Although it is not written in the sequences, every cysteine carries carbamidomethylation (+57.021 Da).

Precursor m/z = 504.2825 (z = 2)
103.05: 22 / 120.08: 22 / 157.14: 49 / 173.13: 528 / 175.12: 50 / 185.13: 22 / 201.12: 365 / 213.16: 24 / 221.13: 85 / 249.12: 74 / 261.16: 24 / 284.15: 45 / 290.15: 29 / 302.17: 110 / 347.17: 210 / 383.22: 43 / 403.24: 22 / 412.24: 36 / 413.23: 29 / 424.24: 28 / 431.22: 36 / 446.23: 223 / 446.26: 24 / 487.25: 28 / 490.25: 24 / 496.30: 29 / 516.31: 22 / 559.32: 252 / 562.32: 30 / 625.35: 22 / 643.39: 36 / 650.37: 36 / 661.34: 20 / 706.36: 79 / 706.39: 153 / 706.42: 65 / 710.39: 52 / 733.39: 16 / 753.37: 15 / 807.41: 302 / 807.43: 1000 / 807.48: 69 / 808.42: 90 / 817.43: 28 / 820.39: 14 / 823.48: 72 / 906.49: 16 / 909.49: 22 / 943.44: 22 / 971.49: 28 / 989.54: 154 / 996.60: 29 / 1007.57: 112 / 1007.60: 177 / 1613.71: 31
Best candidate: TVTFLVGDR (90%)
Modifications: none | Formula: C45H74N12O14 | Theoretical neutral mass: 1006.5447 Da | Matched intensity: 64% | Cleavages seen: 8 of 8 | Observed mass: 1006.550 Da
Fragment annotation: y7 = 807.43 | a2 = 173.13 | b2 = 201.12 | y5 = 559.32 | y4 = 446.23 | y3 = 347.17 | y6 = 706.39 | b3 = 302.17 | internal TF-28 = 221.13 | internal TF = 249.12 | y1 = 175.12 | b3-18 = 284.15 | b4-18 = 431.22 | b6-18 = 643.39 | b5 = 562.32 | y2 = 290.15 | internal FL = 261.16 | internal LV = 213.16 | imm. F = 120.08 | y8 = 906.49

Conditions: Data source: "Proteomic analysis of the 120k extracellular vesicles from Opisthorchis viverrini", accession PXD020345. Sampled organism(s): Opisthorchis viverrini. Conditions of this sample: material: 120k extracellular vesicles from adult worm excretory/secretory products; medium: RPMI 1640 with 1% glucose; extract: intravesicular cargo proteins (sonication release); fraction: gel slice 5. Digestion of the proteins employed trypsin. The experiment used TripleTOF 6600 as its mass spectrometer.